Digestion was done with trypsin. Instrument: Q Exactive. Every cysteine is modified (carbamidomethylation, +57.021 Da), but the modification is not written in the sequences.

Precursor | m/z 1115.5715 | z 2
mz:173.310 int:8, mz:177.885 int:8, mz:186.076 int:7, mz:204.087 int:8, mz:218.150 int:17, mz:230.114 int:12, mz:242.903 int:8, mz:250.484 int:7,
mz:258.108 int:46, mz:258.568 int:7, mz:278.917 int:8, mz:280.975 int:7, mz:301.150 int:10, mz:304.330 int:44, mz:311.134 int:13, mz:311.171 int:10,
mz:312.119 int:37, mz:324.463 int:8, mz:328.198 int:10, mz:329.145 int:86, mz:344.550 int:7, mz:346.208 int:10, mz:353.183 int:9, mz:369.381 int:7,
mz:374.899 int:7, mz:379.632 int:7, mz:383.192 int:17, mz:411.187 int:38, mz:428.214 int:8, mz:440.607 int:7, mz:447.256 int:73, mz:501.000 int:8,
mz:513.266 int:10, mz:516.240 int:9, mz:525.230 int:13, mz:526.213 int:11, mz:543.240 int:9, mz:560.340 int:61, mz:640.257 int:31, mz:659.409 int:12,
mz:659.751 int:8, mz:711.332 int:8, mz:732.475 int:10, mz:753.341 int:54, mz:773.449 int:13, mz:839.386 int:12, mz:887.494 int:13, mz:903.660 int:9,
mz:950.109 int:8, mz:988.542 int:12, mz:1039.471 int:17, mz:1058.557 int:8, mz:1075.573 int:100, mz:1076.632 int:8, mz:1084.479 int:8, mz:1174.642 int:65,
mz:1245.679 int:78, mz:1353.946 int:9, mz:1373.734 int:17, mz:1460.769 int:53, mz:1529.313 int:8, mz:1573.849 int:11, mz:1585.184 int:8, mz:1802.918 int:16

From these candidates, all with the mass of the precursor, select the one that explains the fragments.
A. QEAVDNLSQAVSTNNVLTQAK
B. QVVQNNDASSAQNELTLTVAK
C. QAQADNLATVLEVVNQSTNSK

Option: A; peptide: QEAVDNLSQAVSTNNVLTQAK. For the b and y ions, the match counts are 19 for A, 1 for B and 0 for C.

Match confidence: very strong, 99%
Explained peaks: 218.150 = y2; 346.208 = y3; 447.256 = y4; 560.340 = y5; 659.409 = y6; 773.449 = y7; 887.494 = y8; 988.542 = y9; 1075.573 = y10; 1174.642 = y11; 1245.679 = y12; 1373.734 = y13; 1460.769 = y14; 1573.849 = y15; 1802.918 = y17; 258.108 = b2; 329.145 = b3; 428.214 = b4; 543.240 = b5; 328.198 = y3-H2O; 311.134 = b3-H2O; 312.119 = b3-NH3; 411.187 = b4-NH3; 525.230 = b5-H2O; 526.213 = b5-NH3; 640.257 = b6-NH3; 753.341 = b7-NH3; 839.386 = b8-H2O; 1039.471 = b10-NH3; 230.114 = a2; 301.150 = a3